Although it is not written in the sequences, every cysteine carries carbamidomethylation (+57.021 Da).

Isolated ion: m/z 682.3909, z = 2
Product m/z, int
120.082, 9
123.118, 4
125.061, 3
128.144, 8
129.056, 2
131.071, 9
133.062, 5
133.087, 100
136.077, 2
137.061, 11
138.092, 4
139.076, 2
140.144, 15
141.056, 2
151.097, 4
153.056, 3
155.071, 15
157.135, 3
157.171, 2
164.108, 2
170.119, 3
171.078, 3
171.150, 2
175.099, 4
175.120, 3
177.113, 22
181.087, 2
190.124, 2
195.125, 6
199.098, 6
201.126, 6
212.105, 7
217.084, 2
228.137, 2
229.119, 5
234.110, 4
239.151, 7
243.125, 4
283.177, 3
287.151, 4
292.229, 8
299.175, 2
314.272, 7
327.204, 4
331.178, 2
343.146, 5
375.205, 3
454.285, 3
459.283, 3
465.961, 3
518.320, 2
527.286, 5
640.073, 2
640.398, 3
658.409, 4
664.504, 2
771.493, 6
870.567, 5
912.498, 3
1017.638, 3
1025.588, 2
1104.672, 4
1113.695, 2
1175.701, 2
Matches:
1) STASFVLAWLLR | 90%
Chemical formula: C65H102N16O16 | Theoretical neutral mass: 1362.7660 Da | Precursor error: +0.9 ppm | Matched intensity: 10% | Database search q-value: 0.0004 | Protein match: Lipopolysaccharide-responsive and beige-like anchor protein (LRBA, P50851) | Observed mass: 1362.767 Da
Annotation: 120.082 -> imm(F), 771.493 -> y6+, 870.567 -> y7+, 658.409 -> y5+, 1104.672 -> y9+, 175.120 -> y1+, 1017.638 -> y8+, 171.078 -> b2-H2O+, 1175.701 -> y10+

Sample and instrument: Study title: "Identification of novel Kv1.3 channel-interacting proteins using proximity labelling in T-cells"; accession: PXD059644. This sample is of Homo sapiens origin. Sample details: strain: Jurkat clone E6-1; material: cells; medium: RPMI-1640 with 10% FBS. Enzyme: trypsin. Data were collected on Q Exactive. Fragments with a clear isotope pattern were recalculated as singly charged ions.